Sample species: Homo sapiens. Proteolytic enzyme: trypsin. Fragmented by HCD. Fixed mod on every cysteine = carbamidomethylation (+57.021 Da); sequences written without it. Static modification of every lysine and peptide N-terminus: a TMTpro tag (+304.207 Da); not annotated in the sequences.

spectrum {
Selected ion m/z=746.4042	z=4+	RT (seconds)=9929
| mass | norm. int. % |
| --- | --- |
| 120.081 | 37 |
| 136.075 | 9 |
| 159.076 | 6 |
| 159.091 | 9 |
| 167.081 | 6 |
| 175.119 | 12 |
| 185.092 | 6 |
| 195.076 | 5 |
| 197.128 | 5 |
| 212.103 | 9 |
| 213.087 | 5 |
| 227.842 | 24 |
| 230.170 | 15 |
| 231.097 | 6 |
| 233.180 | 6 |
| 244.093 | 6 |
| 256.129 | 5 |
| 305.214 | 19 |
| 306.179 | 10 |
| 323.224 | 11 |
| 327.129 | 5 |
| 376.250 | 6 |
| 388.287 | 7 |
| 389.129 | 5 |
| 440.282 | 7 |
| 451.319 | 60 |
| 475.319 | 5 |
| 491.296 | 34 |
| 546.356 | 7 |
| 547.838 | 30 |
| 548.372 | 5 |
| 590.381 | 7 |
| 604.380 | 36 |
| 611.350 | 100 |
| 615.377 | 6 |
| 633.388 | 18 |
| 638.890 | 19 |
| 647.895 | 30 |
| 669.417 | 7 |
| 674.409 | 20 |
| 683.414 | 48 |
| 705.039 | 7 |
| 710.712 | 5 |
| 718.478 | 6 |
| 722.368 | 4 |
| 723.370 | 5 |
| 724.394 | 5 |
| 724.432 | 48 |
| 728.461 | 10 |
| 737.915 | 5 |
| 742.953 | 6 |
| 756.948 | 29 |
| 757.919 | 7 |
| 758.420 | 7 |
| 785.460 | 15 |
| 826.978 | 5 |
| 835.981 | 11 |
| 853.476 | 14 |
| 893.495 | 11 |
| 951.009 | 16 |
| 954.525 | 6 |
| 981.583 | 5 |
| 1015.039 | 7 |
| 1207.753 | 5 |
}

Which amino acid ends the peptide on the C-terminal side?
K, that is, lysine.

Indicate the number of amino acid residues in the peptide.
Residues: 18.

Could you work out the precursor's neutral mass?
Result 2981.588 Da; calc: (m/z − 1.00728) × 4.

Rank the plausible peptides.
KEDLISAFGTDDQTEICK
Est. probability: 0.99

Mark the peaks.
- 120.081: immonium F
- 159.076: SA internal
- 213.087: TE-H2O internal
- 231.097: TE internal
- 244.093: DQ internal
- 305.214: cleaved tag
- 306.179: y2++
- 389.129: GTDD internal
- 451.319: y1
- 491.296: b3++
- 547.838: b4++
- 604.380: b5++
- 611.350: y2
- 638.890: b6-H2O++
- 647.895: b6++
- 674.409: b7-H2O++
- 683.414: b7++
- 724.432: y3
- 756.948: b8++
- 785.460: b9++
- 826.978: b10-H2O++
- 835.981: b10++
- 853.476: y4
- 893.495: b11++
- 951.009: b12++
- 954.525: y5
- 981.583: b3
- 1015.039: b13++
- 1207.753: b5

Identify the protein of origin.
Ribosome maturation protein SBDS (SBDS, Q9Y3A5), residues 68 to 85.

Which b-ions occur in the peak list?
b3, b4, b5, b6, b7, b8, b9, b10, b11, b12 and b13.